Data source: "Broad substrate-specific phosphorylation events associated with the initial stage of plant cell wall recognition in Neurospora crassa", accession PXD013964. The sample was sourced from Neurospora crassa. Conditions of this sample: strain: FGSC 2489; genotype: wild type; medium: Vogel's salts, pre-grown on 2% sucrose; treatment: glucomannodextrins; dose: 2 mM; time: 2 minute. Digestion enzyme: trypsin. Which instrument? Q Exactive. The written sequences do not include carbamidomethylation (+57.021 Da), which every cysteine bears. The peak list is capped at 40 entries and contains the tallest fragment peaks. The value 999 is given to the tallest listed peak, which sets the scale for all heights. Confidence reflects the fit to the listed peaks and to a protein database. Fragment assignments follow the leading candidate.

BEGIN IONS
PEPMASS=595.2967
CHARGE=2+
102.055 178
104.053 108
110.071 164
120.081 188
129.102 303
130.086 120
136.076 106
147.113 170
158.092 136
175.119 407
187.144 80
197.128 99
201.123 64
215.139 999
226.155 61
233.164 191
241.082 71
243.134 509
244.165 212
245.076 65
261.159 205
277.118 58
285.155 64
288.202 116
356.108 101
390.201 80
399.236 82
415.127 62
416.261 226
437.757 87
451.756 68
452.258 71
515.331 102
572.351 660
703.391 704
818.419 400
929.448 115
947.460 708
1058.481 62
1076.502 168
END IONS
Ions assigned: y1 +R = 175.12, y2 +I = 288.20, y3 +Q = 416.26, y4 +V = 515.33, y5 +G = 572.35, y6 +M = 703.39, y7 +D = 818.42, y8 +E = 947.46, y9 +E = 1076.50, b2 +LE = 243.13, y1-NH3 = 158.09, y3-NH3 = 399.24, y8-H2O = 929.45, a2 = 215.14, internal-ED = 245.08, internal-GVQ = 285.16, Imm-E = 102.06, Imm-M = 104.05
Putative IDs:
1) LEEDMGVQIR (prob. 99%)
Mods: none; Monoisotopic mass: 1188.5809 Da; Share of listed intensity explained: 69%; Cleavages seen: 9 of 9; From protein: RNA binding effector protein Scp160 (NCU03897, V5IM50); Position in protein: 316-325; Taxon: Neurospora crassa; Neutral mass: 1188.579 Da; Order taken from the database: none